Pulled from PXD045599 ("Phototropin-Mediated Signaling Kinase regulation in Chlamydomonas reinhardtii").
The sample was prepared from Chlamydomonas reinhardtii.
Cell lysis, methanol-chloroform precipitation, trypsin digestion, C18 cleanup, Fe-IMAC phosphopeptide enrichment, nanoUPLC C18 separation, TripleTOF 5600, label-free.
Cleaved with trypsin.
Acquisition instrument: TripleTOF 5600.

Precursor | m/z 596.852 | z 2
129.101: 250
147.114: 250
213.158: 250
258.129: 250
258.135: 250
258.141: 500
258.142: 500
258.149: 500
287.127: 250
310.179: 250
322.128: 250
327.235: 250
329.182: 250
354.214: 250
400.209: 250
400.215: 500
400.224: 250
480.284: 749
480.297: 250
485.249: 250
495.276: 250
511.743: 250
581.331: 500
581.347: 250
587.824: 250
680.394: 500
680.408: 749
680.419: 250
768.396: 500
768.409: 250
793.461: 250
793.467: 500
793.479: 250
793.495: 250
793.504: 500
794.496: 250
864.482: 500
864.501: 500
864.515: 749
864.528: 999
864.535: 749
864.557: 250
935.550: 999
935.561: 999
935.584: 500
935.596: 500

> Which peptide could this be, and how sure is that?
- SGIAAIVTYGLK (99%)

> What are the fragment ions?
y1-18 129.101, y1 147.114, b3 258.142, b4 329.182, b5 400.215, y4 480.284, y5 581.331, y6 680.394, y7 793.479, y8 864.515, y9 935.561

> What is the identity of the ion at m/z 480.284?
m/z: 480.284 | Ion: y4 | Description: the last 4 residues (YGLK), charge 1+

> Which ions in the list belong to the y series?
y1, y4, y5, y6, y7, y8 and y9.

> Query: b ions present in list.
b3, b4 and b5.

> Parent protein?
Photosystem I reaction center subunit VI, chloroplastic (PSAH, P13352), residues 90 to 101.